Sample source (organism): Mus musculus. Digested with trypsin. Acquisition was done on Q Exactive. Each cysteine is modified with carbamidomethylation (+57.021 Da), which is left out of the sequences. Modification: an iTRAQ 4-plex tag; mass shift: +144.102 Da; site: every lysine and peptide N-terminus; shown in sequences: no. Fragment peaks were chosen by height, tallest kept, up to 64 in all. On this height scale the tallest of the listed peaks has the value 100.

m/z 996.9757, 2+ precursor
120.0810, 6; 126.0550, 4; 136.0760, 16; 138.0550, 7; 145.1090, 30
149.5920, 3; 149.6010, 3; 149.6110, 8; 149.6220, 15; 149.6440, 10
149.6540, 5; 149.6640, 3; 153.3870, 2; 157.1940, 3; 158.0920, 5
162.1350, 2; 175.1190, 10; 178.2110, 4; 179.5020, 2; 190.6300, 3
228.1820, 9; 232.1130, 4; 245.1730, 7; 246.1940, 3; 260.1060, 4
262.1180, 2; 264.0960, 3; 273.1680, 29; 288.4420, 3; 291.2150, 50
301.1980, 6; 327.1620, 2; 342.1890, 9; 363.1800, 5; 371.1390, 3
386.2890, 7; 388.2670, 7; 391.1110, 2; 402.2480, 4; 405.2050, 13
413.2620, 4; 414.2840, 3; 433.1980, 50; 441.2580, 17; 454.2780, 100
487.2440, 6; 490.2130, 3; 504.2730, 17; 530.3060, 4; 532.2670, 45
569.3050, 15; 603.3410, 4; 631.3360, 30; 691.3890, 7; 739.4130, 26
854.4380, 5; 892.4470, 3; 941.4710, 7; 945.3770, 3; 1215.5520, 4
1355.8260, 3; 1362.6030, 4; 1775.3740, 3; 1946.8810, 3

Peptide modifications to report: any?
Modifications to report: none.

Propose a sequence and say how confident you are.
QCVVFNCSDGLDYK
Posterior probability: 99%

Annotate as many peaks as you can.
| m/z | ion |
|---|---|
| 120.0810 | F immonium |
| 136.0760 | Y immonium |
| 145.1090 | cleaved tag |
| 232.1130 | internal-CV-CO |
| 245.1730 | a1 |
| 260.1060 | internal-CV |
| 262.1180 | internal-FN |
| 273.1680 | b1 |
| 291.2150 | y1 |
| 405.2050 | a2 |
| 433.1980 | b2 |
| 454.2780 | y2 |
| 504.2730 | a3 |
| 532.2670 | b3 |
| 569.3050 | y3 |
| 603.3410 | a4 |
| 631.3360 | b4 |
| 739.4130 | y5 |
| 854.4380 | y6 |
| 892.4470 | b6 |
| 941.4710 | y7 |
| 1215.5520 | y9 |
| 1362.6030 | y10 |

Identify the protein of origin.
Dynein axonemal heavy chain 3 (Dnah3, Q8BW94), residues 1416 to 1429 (other genes whose proteins hold it: 1).

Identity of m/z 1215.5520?
m/z 1215.5520 is due to y9, that is, the last 9 residues (NCSDGLDYK), charge 1+.

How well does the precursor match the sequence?
m/z (calc) = 996.9735; error = +2.2 ppm.

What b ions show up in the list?
b1, b2, b3, b4 and b6.